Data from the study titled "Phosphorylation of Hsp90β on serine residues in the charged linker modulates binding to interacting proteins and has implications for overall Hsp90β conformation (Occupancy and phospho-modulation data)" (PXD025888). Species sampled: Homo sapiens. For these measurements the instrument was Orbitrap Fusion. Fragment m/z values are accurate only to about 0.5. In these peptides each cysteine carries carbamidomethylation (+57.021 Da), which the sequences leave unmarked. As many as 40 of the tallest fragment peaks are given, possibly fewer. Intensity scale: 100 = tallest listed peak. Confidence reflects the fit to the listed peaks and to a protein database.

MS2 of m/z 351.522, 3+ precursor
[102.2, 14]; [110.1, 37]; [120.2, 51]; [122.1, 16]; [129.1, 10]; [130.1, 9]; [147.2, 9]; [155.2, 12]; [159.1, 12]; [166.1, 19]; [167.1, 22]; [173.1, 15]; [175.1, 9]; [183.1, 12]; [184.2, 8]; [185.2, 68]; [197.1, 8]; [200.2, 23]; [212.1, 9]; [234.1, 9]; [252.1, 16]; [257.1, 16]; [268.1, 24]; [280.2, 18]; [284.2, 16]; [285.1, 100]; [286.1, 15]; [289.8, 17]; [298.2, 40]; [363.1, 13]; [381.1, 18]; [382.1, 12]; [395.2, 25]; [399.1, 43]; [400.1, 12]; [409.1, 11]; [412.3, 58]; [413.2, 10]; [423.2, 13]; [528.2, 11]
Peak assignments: y1 +R(+10) at 185.2, y2 +L at 298.2, y3 +N at 412.3, b2 +FH at 285.1, b3 +N at 399.1, b3(2+) at 200.2, b4 +E at 528.2, y1-H2O at 167.1, y2-H2O at 280.2, y3-NH3 at 395.2, a2 at 257.1, imm(H) at 110.1, imm(F) at 120.2, b3 iso1 at 400.1, y3 iso1 at 413.2
Suggested sequence: FHNELNLR(+10) [99%]
Mods: a heavy SILAC label on R8
Theoretical neutral mass: 1051.5438 Da
Protein: Importin-8 (IPO8, O15397)
Location: 489-496
Species: Homo sapiens
Precursor neutral mass: 1051.544 Da
Order not fixed by the main ion series: F1-H2